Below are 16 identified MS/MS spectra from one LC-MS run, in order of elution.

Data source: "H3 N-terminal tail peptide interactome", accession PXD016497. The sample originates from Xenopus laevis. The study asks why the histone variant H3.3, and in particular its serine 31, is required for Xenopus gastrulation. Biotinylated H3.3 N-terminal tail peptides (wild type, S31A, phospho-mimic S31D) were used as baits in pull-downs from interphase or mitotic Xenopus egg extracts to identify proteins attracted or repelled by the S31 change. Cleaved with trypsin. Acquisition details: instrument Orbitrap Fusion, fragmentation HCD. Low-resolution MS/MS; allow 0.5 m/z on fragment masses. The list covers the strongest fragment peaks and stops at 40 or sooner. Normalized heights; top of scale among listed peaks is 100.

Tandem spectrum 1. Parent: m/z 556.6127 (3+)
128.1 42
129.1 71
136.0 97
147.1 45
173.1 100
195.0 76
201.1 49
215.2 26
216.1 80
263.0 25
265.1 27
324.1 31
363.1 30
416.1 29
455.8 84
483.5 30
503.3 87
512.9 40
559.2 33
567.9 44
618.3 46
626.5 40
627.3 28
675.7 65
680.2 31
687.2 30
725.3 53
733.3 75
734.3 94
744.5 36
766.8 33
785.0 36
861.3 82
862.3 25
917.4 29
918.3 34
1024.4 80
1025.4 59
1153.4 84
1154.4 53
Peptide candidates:
  VTTNVEYQDDVRTK | 0.99
Cleavages seen: 10 of 13
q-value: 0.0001
Measured neutral mass: 1666.816 Da
Ion assignments:
| m/z | ion |
|---|---|
| 129.1 | y1-H2O |
| 136.0 | immonium Y |
| 147.1 | y1 |
| 173.1 | a2 |
| 201.1 | b2 |
| 416.1 | b4 |
| 503.3 | y4 |
| 512.9 | y8++ |
| 618.3 | y5 |
| 733.3 | y6 |
| 734.3 | y12++ |
| 785.0 | y13++ |
| 861.3 | y7 |
| 862.3 | y7 M+1 |
| 917.4 | b8-H2O |
| 1024.4 | y8 |
| 1025.4 | y8 M+1 |
| 1153.4 | y9 |
| 1154.4 | y9 M+1 |

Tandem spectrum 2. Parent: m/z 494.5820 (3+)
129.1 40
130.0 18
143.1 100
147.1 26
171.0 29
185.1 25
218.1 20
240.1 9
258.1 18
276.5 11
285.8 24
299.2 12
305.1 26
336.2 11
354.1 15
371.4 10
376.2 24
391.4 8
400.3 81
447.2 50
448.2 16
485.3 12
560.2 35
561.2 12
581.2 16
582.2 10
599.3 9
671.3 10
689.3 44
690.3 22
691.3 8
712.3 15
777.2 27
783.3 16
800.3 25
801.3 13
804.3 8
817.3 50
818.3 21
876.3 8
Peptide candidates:
  TPGKESVAMESFAK | 0.90
Cleavages seen: 6 of 13
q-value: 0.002
Measured neutral mass: 1480.724 Da
Ion assignments:
| m/z | ion |
|---|---|
| 129.1 | y1-H2O |
| 147.1 | y1 |
| 171.0 | a2 |
| 218.1 | y2 |
| 485.3 | y9++ |
| 581.2 | y5 |
| 712.3 | y6 |
| 783.3 | y7 |

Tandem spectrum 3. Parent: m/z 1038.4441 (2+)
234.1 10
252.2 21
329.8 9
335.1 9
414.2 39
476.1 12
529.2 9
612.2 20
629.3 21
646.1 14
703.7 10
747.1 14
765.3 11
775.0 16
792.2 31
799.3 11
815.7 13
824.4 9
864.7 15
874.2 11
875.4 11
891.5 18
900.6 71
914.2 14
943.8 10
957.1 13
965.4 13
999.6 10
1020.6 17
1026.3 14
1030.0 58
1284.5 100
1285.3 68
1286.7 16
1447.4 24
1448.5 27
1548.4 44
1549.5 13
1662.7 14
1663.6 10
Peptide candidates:
  YIHNTYPSGEDQTEYCR | 0.99
Cleavages seen: 8 of 16
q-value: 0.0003
Measured neutral mass: 2074.874 Da
Ion assignments:
| m/z | ion |
|---|---|
| 414.2 | b3 |
| 612.2 | b5-NH3 |
| 629.3 | b5 |
| 775.0 | y13++ or b6-NH3 |
| 792.2 | b6 |
| 799.3 | y6 |
| 900.6 | y15++ |
| 914.2 | y7 |
| 957.1 | y16++ |
| 1026.3 | y8-NH3 |
| 1284.5 | y11 |
| 1285.3 | y11 M+1 |
| 1447.4 | y12 |
| 1448.5 | y12 M+1 |
| 1548.4 | y13 |
| 1549.5 | y13 M+1 |
| 1662.7 | y14 |
| 1663.6 | y14 M+1 |

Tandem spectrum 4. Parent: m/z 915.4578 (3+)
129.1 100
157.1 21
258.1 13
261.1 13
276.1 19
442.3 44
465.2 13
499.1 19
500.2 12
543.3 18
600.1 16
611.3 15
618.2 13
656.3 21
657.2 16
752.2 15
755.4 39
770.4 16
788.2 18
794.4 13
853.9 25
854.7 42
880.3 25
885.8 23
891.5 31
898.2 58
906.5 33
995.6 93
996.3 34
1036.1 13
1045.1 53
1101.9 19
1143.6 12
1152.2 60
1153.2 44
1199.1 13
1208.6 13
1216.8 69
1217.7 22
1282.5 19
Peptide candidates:
  ALKETLVGGSSGFSKENGSTSSSSAVEK | 0.90
Cleavages seen: 9 of 27
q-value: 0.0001
Measured neutral mass: 2743.352 Da
Ion assignments:
| m/z | ion |
|---|---|
| 129.1 | y1-H2O |
| 157.1 | a2 or b3++ |
| 258.1 | y2-H2O |
| 276.1 | y2 |
| 442.3 | b4 |
| 543.3 | b5 |
| 656.3 | b6 |
| 755.4 | b7 |
| 794.4 | y8 |
| 853.9 | b17++ |
| 885.8 | y18-H2O++ or y27-H2O+++ |
| 995.6 | y21++ |
| 1036.1 | y22-H2O++ |
| 1045.1 | y22++ |
| 1101.9 | y23++ |
| 1152.2 | y24++ |
| 1216.8 | y25++ |
| 1282.5 | y13 |

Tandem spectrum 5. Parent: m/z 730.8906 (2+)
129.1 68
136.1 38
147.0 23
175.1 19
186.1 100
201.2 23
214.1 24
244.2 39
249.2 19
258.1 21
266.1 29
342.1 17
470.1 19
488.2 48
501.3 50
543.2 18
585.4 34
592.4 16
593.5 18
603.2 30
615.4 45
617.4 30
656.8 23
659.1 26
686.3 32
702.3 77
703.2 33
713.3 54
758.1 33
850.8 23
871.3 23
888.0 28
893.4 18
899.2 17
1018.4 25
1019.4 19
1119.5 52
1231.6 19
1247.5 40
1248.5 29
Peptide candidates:
  NVQTFLEQPKEK | 0.99
Cleavages seen: 8 of 11
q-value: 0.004
Measured neutral mass: 1459.767 Da
Ion assignments:
| m/z | ion |
|---|---|
| 129.1 | y1-H2O |
| 147.0 | y1 |
| 186.1 | a2 |
| 214.1 | b2 |
| 258.1 | y2-H2O |
| 342.1 | b3 |
| 501.3 | y4 |
| 593.5 | b10++ |
| 686.3 | b6-NH3 |
| 758.1 | y6 |
| 871.3 | y7 |
| 1018.4 | y8 |
| 1019.4 | y8 M+1 |
| 1119.5 | y9 |
| 1247.5 | y10 |
| 1248.5 | y10 M+1 |

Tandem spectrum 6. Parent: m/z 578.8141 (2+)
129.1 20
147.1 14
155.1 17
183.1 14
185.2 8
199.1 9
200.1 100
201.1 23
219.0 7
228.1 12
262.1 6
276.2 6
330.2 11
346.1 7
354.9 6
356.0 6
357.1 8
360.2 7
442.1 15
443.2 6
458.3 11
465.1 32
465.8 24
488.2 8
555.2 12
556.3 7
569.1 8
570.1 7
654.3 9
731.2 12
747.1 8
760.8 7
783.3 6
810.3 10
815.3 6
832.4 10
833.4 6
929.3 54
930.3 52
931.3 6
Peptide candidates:
  NIPTNELVEK | 0.99
Cleavages seen: 5 of 9
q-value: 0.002
Measured neutral mass: 1155.614 Da
Ion assignments:
| m/z | ion |
|---|---|
| 129.1 | y1-H2O |
| 147.1 | y1 |
| 200.1 | a2 |
| 228.1 | b2 |
| 276.2 | y2 |
| 465.1 | y8++ |
| 488.2 | y4 |
| 815.3 | y7-NH3 |
| 832.4 | y7 |
| 833.4 | y7 M+1 |
| 929.3 | y8 |

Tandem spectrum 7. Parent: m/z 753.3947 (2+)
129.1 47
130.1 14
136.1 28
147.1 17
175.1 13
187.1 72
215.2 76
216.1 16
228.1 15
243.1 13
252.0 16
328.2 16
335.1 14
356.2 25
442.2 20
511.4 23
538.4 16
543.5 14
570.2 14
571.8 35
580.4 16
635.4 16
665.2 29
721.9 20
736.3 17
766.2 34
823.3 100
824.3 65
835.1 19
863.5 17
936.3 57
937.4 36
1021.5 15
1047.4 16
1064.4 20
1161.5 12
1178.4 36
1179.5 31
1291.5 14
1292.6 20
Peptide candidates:
  TLLNQLGTSQDSTK | 0.99
Cleavages seen: 9 of 13
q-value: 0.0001
Measured neutral mass: 1504.775 Da
Ion assignments:
| m/z | ion |
|---|---|
| 129.1 | y1-H2O |
| 147.1 | y1 |
| 187.1 | a2 |
| 215.2 | b2 |
| 328.2 | b3 |
| 335.1 | y3 |
| 442.2 | b4 |
| 570.2 | b5 |
| 665.2 | y6 |
| 766.2 | y7 |
| 823.3 | y8 |
| 824.3 | y8 M+1 |
| 936.3 | y9 |
| 937.4 | y9 M+1 |
| 1047.4 | y10-NH3 |
| 1064.4 | y10 |
| 1161.5 | y11-NH3 |
| 1178.4 | y11 |
| 1179.5 | y11 M+1 |
| 1291.5 | y12 |

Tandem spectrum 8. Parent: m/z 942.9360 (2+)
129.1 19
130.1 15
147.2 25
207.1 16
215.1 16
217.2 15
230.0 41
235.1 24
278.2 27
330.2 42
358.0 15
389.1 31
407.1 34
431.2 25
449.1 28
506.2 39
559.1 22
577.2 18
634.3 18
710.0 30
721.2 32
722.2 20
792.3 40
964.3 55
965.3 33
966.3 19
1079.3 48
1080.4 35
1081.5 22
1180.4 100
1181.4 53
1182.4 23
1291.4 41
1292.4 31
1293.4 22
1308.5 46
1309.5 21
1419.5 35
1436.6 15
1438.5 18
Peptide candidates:
  FSLTQQTDGDASQVEMK | 0.99
Cleavages seen: 13 of 16
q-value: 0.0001
Measured neutral mass: 1883.857 Da
Ion assignments:
| m/z | ion |
|---|---|
| 129.1 | y1-H2O |
| 147.2 | y1 |
| 207.1 | a2 |
| 235.1 | b2 |
| 278.2 | y2 |
| 330.2 | b3-H2O |
| 389.1 | y3-H2O |
| 407.1 | y3 |
| 431.2 | b4-H2O |
| 449.1 | b4 |
| 506.2 | y4 |
| 559.1 | b5-H2O |
| 577.2 | b5 |
| 634.3 | y5 |
| 721.2 | y6 |
| 792.3 | y7 |
| 964.3 | y9 |
| 965.3 | y9 M+1 |
| 1079.3 | y10 |
| 1080.4 | y10 M+1 |
| 1180.4 | y11 |
| 1181.4 | y11 M+1 |
| 1291.4 | y12-NH3 |
| 1292.4 | y12-NH3 M+1 |
| 1308.5 | y12 |
| 1309.5 | y12 M+1 |
| 1419.5 | y13-NH3 |
| 1436.6 | y13 |

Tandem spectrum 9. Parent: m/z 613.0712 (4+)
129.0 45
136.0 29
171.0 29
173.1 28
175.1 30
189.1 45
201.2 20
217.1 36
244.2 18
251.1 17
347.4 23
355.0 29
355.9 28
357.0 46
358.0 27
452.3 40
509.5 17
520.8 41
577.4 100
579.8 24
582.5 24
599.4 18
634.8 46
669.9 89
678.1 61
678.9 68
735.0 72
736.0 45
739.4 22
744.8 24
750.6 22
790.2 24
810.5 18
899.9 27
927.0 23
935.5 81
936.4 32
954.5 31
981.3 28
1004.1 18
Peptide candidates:
  SEILHANSELSDIHIQSMLRR | 0.99
Cleavages seen: 11 of 20
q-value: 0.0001
Measured neutral mass: 2448.256 Da
Ion assignments:
| m/z | ion |
|---|---|
| 175.1 | y1 |
| 189.1 | a2 |
| 217.1 | b2 |
| 452.3 | y7++ |
| 520.8 | y8++ |
| 577.4 | y9++ |
| 582.5 | b11-H2O++ |
| 634.8 | y10++ |
| 678.1 | y11++ |
| 735.0 | y12++ |
| 899.9 | y15++ |
| 935.5 | y16++ |
| 981.3 | b9 |
| 1004.1 | y17++ |

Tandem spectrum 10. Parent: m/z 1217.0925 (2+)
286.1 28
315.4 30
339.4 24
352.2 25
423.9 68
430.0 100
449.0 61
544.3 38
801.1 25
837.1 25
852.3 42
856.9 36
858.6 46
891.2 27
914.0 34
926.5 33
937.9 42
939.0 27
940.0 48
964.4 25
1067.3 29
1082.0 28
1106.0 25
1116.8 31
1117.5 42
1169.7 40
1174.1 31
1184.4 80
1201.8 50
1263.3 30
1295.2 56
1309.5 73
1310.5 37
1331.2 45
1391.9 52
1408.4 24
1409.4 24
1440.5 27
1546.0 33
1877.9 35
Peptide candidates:
  SLGPDSPGGASVVLEQSSYTAPEGK | 0.90
Cleavages seen: 7 of 24
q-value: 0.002
Measured neutral mass: 2432.170 Da
Ion assignments:
| m/z | ion |
|---|---|
| 430.0 | y4 |
| 852.3 | y8 |
| 926.5 | b11 |
| 1067.3 | y10 |
| 1117.5 | y23++ |
| 1309.5 | y12 |
| 1310.5 | y12 M+1 |
| 1408.4 | y13 |

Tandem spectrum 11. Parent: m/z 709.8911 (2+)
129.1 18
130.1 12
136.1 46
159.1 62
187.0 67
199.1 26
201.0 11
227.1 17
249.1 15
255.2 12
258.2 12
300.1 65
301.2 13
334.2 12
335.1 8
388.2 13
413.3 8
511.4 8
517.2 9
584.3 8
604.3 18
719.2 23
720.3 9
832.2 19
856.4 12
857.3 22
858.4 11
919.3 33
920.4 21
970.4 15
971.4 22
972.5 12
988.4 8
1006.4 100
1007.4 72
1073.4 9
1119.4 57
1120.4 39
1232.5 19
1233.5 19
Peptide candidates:
  SVILSSLDSELQK | 0.99
Cleavages seen: 9 of 12
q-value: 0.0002
Measured neutral mass: 1417.768 Da
Ion assignments:
| m/z | ion |
|---|---|
| 159.1 | a2 |
| 187.0 | b2 |
| 300.1 | b3 |
| 388.2 | y3 |
| 413.3 | b4 |
| 517.2 | y4 |
| 604.3 | y5 |
| 719.2 | y6 |
| 720.3 | y6 M+1 |
| 832.2 | y7 |
| 919.3 | y8 |
| 920.4 | y8 M+1 |
| 988.4 | y9-H2O |
| 1006.4 | y9 |
| 1007.4 | y9 M+1 |
| 1119.4 | y10 |
| 1120.4 | y10 M+1 |
| 1232.5 | y11 |

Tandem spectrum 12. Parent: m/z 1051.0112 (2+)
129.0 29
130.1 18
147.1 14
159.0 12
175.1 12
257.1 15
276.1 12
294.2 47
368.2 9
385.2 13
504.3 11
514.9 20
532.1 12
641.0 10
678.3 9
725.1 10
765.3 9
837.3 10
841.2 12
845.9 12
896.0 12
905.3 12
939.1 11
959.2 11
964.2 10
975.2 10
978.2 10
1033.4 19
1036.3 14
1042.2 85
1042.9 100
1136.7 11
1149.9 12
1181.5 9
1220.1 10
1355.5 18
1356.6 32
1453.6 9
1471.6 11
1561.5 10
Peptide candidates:
  QGAQFVDYRPESGSWVFK | 0.90
Cleavages seen: 7 of 17
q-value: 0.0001
Measured neutral mass: 2100.008 Da
Ion assignments:
| m/z | ion |
|---|---|
| 129.0 | y1-H2O |
| 147.1 | y1 |
| 159.0 | immonium W |
| 257.1 | b3 |
| 276.1 | y2-H2O |
| 294.2 | y2 |
| 368.2 | b4-NH3 |
| 385.2 | b4 |
| 504.3 | a5 |
| 532.1 | b5 |
| 678.3 | y11++ |
| 1036.3 | y9 |
| 1042.2 | parent-H2O++ |
| 1042.9 | parent-NH3++ |
| 1355.5 | y11 |
| 1453.6 | y12-NH3 |

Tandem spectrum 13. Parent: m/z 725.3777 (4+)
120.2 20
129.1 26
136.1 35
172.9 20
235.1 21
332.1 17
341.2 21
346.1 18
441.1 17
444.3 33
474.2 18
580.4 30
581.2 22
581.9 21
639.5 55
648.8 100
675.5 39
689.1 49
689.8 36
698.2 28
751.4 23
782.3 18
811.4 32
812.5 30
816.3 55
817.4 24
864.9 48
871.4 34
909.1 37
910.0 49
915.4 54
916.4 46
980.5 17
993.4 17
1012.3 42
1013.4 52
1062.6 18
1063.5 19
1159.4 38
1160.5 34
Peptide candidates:
  INGRLVYVFSQDFTVFGGSLSGAHAQK | 0.90
Cleavages seen: 10 of 26
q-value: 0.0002
Measured neutral mass: 2897.482 Da
Ion assignments:
| m/z | ion |
|---|---|
| 136.1 | immonium Y |
| 346.1 | y3 |
| 441.1 | b4 |
| 580.4 | y12++ |
| 639.5 | b11++ |
| 698.2 | y7 |
| 782.3 | y22+++ |
| 811.4 | y8 or y16++ |
| 816.3 | b7 |
| 817.4 | b7 M+1 |
| 915.4 | b8 |
| 1012.3 | y11 |
| 1062.6 | b9 |
| 1159.4 | y12 |
| 1160.5 | y12 M+1 |

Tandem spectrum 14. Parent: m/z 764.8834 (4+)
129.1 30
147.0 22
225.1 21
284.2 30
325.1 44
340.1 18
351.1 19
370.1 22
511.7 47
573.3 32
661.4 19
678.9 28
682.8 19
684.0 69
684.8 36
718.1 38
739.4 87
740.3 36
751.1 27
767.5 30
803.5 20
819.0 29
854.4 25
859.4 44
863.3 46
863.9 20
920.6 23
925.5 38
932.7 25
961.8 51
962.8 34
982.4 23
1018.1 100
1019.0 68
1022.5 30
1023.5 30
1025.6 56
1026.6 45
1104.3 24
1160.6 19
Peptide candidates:
  IGLAEEIRHMFHVAWEDPADPYKGFK | 0.90
Cleavages seen: 9 of 25
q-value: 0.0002
Measured neutral mass: 3055.504 Da
Ion assignments:
| m/z | ion |
|---|---|
| 129.1 | y1-H2O |
| 147.0 | y1 |
| 284.2 | b3 |
| 351.1 | y3 |
| 370.1 | y6++ |
| 718.1 | b12++ |
| 739.4 | y6 |
| 740.3 | y6 M+1 |
| 767.5 | b13++ |
| 854.4 | y7 |
| 925.5 | y8 |
| 1018.1 | b17++ |
| 1022.5 | y9 |

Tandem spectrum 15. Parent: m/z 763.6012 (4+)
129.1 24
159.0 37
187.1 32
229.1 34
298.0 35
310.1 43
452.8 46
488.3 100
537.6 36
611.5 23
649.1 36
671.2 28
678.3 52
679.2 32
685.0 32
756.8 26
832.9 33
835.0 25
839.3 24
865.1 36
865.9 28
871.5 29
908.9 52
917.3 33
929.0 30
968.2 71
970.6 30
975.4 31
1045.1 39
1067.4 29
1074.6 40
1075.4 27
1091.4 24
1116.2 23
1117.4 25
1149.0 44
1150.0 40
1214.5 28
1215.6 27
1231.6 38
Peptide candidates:
  [+42.0106]-VSVINTVDTSHEDMIHDAQMDYYGIR | 0.99
Cleavages seen: 10 of 25
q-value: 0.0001
Measured neutral mass: 3050.376 Da
Ion assignments:
| m/z | ion |
|---|---|
| 229.1 | b2 |
| 310.1 | b3-H2O |
| 671.2 | y5 |
| 908.9 | y23+++ |
| 917.3 | y7 |
| 929.0 | y15++ |
| 968.2 | b17++ |
| 1045.1 | y8 |
| 1091.4 | y18++ |
| 1116.2 | y9 |
| 1149.0 | y19++ |
| 1214.5 | y10-NH3 |
| 1215.6 | y10-NH3 M+1 |
| 1231.6 | y10 |

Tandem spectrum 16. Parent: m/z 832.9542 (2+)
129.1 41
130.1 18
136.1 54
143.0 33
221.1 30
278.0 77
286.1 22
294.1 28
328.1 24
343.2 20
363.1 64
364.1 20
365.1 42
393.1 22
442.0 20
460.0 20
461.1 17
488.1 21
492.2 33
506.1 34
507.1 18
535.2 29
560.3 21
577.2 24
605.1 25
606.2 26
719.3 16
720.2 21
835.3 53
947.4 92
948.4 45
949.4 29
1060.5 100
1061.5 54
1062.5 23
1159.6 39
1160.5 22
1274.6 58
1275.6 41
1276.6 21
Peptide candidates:
  YGGIDVLINNAGIAFK | 0.99
Cleavages seen: 11 of 15
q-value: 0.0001
Measured neutral mass: 1663.894 Da
Ion assignments:
| m/z | ion |
|---|---|
| 221.1 | b2 |
| 278.0 | b3 |
| 294.1 | y2 |
| 363.1 | a4 |
| 365.1 | y3 |
| 488.1 | b5-H2O |
| 506.1 | b5 |
| 535.2 | y5 |
| 577.2 | a6 |
| 605.1 | b6 |
| 606.2 | y6 |
| 720.2 | y7 |
| 947.4 | y9 |
| 948.4 | y9 M+1 |
| 1060.5 | y10 |
| 1061.5 | y10 M+1 |
| 1159.6 | y11 |
| 1160.5 | y11 M+1 |
| 1274.6 | y12 |
| 1275.6 | y12 M+1 |